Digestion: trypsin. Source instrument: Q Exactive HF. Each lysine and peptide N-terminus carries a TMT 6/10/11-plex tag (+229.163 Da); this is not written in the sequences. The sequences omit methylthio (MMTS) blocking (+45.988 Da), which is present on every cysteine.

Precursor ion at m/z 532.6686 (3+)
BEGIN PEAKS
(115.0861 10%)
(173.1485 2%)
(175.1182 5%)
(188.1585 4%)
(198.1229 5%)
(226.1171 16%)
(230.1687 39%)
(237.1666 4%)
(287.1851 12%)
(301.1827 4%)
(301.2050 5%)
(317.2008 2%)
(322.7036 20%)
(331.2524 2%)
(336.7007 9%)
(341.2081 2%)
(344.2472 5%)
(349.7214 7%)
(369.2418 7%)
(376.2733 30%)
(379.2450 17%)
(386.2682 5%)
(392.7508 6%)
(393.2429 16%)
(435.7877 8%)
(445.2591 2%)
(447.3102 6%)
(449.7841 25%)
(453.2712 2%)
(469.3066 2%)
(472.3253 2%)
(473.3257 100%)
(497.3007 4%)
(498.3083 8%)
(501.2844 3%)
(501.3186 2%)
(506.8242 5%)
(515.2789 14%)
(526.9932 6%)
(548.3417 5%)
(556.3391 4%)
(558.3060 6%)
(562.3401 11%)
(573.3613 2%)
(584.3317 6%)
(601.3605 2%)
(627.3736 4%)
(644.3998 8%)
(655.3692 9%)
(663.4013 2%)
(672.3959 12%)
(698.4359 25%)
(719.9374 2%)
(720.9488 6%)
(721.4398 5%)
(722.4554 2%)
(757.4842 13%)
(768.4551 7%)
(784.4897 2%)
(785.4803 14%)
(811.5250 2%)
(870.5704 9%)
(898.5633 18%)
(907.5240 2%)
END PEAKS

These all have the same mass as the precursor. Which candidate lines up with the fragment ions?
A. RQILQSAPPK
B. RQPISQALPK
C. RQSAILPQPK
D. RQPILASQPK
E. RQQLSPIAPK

Answer: C (RQSAILPQPK).

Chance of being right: 99%
Annotated peaks: 376.2733 is y1, 473.3257 is y2, 237.1666 is y2++, 698.4359 is y4, 349.7214 is y4++, 811.5250 is y5, 386.2682 is b1, 601.3605 is b3, 301.1827 is b3++, 672.3959 is b4, 336.7007 is b4++, 785.4803 is b5, 393.2429 is b5++, 898.5633 is b6, 449.7841 is b6++, 498.3083 is b7++, 562.3401 is b8++, 341.2081 is y4-NH3++, 497.3007 is b2-NH3, 584.3317 is b3-NH3, 655.3692 is b4-NH3, 768.4551 is b5-NH3, 573.3613 is a3, 644.3998 is a4, 757.4842 is a5, 870.5704 is a6, 526.9932 is prec-NH3+++, 198.1229 is int PQ-CO, 226.1171 is int PQ, 230.1687 is tag ion